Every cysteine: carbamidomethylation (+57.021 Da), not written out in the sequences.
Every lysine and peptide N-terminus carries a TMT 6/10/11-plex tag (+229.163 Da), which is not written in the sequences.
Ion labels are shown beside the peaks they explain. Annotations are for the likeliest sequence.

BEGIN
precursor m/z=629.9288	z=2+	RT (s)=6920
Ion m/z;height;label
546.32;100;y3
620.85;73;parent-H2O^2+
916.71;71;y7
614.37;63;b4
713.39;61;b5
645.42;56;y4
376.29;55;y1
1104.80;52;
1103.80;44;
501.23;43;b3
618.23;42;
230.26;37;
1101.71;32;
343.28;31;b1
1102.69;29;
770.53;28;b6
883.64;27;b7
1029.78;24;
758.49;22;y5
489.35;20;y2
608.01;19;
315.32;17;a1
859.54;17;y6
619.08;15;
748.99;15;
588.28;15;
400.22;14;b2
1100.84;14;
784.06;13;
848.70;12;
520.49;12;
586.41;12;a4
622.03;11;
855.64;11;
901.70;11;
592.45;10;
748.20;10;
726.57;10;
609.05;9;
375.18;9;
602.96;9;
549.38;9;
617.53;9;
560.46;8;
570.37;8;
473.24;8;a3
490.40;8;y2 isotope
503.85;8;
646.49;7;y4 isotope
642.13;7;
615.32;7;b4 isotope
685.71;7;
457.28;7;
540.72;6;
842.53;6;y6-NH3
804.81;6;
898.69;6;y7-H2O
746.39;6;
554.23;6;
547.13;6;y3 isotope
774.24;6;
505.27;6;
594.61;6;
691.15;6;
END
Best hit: LGTLVGLK
Probability correct: 99%
Alternative assignments: none
Modifications: only the fixed ones
Elemental formula: C53[13C]8H109N11[15N]2O14
Calculated mass: 1257.8426 Da
Error: +0.4 ppm
Backbone bonds with an ion: 7 of 7
Species: Paratrimastix pyriformis
Observed mass: 1257.843 Da
Order not fixed by the main ion series: none

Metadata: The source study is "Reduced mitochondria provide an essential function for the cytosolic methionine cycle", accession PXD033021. The analysed material came from Paratrimastix pyriformis. Experimental condition: material: cells; tmt channels: differential centrifugation subcellular fractions (LOPIT). The digesting enzyme was trypsin. How were the spectra acquired? On Orbitrap Fusion, using CID. Expect fragment mass errors of up to 0.5 m/z.